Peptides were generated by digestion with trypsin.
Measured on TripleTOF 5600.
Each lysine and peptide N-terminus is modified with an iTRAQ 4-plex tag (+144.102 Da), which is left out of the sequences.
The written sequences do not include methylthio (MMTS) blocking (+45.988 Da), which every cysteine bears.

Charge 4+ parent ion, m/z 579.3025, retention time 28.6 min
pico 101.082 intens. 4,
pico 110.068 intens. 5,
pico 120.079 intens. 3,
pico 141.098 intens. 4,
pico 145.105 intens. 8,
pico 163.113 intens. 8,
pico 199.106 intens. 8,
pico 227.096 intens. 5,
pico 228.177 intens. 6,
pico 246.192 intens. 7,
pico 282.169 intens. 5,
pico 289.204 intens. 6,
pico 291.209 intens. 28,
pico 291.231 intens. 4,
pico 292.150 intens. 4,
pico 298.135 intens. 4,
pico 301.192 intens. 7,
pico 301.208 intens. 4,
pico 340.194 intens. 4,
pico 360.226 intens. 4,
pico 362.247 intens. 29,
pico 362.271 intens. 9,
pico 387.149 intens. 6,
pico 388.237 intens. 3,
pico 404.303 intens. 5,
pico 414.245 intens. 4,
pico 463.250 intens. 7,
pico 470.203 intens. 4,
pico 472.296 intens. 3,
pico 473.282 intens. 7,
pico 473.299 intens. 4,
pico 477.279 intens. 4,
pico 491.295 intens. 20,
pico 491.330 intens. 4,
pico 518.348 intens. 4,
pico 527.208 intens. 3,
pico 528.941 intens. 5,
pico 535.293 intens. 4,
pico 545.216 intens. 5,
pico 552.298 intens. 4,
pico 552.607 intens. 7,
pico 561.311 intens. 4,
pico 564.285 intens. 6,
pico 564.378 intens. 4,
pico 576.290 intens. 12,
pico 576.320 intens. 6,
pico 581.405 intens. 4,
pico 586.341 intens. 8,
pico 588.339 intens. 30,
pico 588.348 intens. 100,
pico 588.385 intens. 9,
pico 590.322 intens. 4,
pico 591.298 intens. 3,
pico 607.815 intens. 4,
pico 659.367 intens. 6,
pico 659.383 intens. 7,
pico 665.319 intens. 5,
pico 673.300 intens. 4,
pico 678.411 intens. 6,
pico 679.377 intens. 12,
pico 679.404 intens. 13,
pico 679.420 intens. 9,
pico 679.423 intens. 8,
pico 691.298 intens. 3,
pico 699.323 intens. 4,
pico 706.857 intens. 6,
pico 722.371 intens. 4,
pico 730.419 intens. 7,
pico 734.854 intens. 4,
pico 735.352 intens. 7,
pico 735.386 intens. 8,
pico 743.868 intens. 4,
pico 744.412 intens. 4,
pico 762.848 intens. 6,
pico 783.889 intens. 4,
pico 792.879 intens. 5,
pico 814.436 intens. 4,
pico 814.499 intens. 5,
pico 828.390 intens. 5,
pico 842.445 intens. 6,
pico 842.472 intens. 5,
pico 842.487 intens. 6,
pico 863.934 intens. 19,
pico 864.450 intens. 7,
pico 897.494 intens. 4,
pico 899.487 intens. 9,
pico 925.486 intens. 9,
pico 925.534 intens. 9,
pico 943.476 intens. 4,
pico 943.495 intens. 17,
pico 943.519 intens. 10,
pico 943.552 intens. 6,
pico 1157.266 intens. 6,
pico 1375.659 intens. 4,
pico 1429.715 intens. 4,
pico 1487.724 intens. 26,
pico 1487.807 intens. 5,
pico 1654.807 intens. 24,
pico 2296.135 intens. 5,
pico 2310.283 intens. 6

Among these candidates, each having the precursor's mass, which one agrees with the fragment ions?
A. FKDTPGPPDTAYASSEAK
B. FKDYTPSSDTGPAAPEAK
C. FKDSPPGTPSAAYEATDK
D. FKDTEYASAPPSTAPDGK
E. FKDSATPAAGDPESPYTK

Final answer: B, FKDYTPSSDTGPAAPEAK.

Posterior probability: 0.99
Annotated peaks: 362.247 [y2 +AK], 491.295 [y3 +E], 588.348 [y4 +P], 659.383 [y5 +A], 730.419 [y6 +A], 414.245 [y7(2+) +P], 564.378 [b2 +FK], 679.404 [b3 +D], 842.472 [b4 +Y], 943.519 [b5 +T], 607.815 [b8(2+) +PSS], 665.319 [b9(2+) +D], 1487.724 [b11 +TG], 792.879 [b12(2+) +P], 863.934 [b14(2+) +AA], 473.282 [y3-H2O], 925.486 [b5-H2O], 463.250 [b5-H2O(2+)], 706.857 [b10-H2O(2+)], 735.352 [b11-H2O(2+)], 783.889 [b12-H2O(2+)], 387.149 [PSSD internal], 120.079 [imm(F)]